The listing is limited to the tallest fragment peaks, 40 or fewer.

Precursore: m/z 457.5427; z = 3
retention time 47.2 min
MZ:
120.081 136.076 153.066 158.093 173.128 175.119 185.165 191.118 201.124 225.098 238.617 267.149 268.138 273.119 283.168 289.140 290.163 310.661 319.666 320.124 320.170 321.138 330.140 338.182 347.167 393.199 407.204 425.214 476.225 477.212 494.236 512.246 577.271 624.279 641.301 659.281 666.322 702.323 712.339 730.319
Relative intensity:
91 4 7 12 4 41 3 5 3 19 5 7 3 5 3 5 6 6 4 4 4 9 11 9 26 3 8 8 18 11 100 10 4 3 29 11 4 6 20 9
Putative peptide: HSLSSM[Oxidation]AFFGDR - 0.99
Modifications: oxidation on M6
Elemental formula: C59H87N17O19S
Theoretical neutral mass: 1369.6085 Da
Error: -1.6 ppm
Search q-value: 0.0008
Organism: Mus musculus
Neutral mass: 1369.606 Da
Fragment ions: immonium F at 120.081; y1-NH3 at 158.093; int. SL-CO at 173.128; y1 at 175.119; int. SL at 201.124; b2 at 225.098; y4-H2O++ at 238.617; y2-NH3 at 273.119; int. FGD at 320.124; b3-H2O at 320.170; b6-H2O++ at 321.138; b3 at 338.182; y3 at 347.167; b4-H2O at 407.204; b4 at 425.214; y4-H2O at 476.225; y4-NH3 at 477.212; y4 at 494.236; b5 at 512.246; y5-NH3 at 624.279; y5 at 641.301; b6 at 659.281; b7-CH4SO at 666.322; a7 at 702.323; y6 at 712.339; b7 at 730.319

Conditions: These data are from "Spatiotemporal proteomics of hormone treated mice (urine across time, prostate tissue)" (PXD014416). The material is from Mus musculus. Recorded for this sample: material: urine; treatment: untreated (before hormone pellet); time: 0 weeks. Peptides were generated by digestion with trypsin. The instrument in this experiment was Q Exactive; ions were fragmented by HCD.